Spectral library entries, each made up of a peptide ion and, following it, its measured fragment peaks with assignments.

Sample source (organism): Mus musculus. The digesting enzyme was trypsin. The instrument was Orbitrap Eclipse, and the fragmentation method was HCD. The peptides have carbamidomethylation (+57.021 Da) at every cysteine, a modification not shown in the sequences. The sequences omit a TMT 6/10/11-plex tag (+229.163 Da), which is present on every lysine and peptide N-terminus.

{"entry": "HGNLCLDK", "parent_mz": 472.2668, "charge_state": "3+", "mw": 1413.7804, "ions": [[110.071, 14, "immonium H"], [116.016, 5], [133.043, 20, "immonium C(cam)"], [170.121, 13], [173.149, 9], [175.119, 3], [175.156, 4], [176.159, 7], [183.113, 4], [184.118, 20, "b(1)++"], [186.153, 4], [188.159, 5], [198.631, 6], [212.629, 6, "b(2)++"], [221.142, 4], [226.663, 4], [229.100, 3], [229.167, 4], [230.170, 100, "tag ion"], [234.150, 3], [240.660, 3], [246.127, 11], [247.139, 19], [248.181, 8], [255.653, 19], [269.650, 51, "b(3)++"], [303.682, 21], [312.195, 6], [313.244, 3], [315.259, 8], [323.713, 5], [326.192, 12, "b(4)++"], [331.218, 31], [339.234, 9, "a(1)"], [343.254, 14], [345.197, 6], [352.190, 6], [358.229, 3], [359.213, 71], [360.703, 5], [367.229, 25, "b(1)"], [376.276, 69, "y(1)"], [424.250, 23, "b(2)"], [433.297, 9], [441.277, 5], [444.302, 13], [452.318, 4], [458.281, 8], [480.313, 20], [487.307, 4], [491.302, 57, "y(2)"], [493.272, 7], [506.319, 3], [510.298, 21, "a(3)"], [538.293, 90, "b(3)"], [548.324, 4], [604.386, 34, "y(3)"], [623.382, 22, "a(4)"], [651.377, 18, "b(4)"], [659.355, 3], [676.382, 3], [720.398, 7], [764.416, 10, "y(4)"], [783.412, 4]]}
Posterior probability: 0.99